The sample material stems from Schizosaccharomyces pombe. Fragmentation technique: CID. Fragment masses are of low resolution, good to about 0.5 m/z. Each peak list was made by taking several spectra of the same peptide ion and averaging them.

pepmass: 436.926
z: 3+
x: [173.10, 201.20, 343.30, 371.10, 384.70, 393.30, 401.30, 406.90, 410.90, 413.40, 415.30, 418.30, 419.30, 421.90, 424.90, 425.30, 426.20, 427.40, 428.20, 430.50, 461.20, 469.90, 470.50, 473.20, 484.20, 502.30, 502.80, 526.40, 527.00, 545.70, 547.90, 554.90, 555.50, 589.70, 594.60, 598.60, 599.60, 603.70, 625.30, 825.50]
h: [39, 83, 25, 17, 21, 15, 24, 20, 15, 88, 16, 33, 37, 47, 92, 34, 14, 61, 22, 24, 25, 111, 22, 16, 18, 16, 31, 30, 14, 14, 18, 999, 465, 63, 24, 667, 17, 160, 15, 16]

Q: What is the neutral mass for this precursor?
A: Applying (m/z − 1.00728) × 3 yields 1307.756 Da.

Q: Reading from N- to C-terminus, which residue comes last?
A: K = lysine.

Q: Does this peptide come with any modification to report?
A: The answer is no.

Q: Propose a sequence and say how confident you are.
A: ISGLIGHAVSLNK [0.99]

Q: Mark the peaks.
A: 173.10 a2, 201.20 b2, 343.30 a4, 384.70 y7++, 413.40 y8++, 424.90 b9++, 461.20 y4, 469.90 y9++, 526.40 y10++, 554.90 y11++, 598.60 y12++, 825.50 y8